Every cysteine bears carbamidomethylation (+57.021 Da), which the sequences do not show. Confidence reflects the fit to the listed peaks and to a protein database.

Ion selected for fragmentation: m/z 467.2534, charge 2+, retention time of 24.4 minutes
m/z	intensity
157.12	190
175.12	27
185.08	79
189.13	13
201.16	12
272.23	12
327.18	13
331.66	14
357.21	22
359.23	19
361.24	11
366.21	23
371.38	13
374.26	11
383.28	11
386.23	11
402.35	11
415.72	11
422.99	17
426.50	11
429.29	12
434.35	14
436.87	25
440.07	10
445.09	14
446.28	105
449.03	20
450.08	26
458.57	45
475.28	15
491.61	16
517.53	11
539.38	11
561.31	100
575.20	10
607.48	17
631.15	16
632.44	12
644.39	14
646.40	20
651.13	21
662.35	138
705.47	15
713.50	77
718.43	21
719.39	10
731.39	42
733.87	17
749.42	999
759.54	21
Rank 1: AISTDSALR
Match confidence: almost certain, 99%
Other possibilities: n/a
Modified residues: none | Chemical formula: C38H68N12O15 | Bond coverage: 6 of 8 | Order not shown by the fragments: A1-I2, S6-A7
Peak identities:
749.42: y7
157.12: a2 or y1-18
662.35: y6
446.28: y4
561.31: y5
185.08: b2
175.12: y1
366.21: y7-18^2+
759.54: b8
646.40: b7

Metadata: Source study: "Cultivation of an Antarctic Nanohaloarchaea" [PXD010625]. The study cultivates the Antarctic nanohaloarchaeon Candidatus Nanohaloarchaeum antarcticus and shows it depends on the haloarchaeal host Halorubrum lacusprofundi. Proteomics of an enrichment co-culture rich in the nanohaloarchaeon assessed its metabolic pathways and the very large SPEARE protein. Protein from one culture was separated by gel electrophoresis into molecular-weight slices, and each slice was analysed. Conditions of this sample: run type: fraction series; organism: Candidatus Nanohaloarchaeum antarcticus with Halorubrum lacusprofundi (enrichment co-culture); material: cells (whole cell protein extract); extract: SDS-PAGE gel slice, in-gel trypsin digest; fraction: gel slice 175-315 kDa. Peptides were generated by digestion with trypsin. The data come from Orbitrap Fusion Lumos. Fragment tolerance: 0.5 m/z.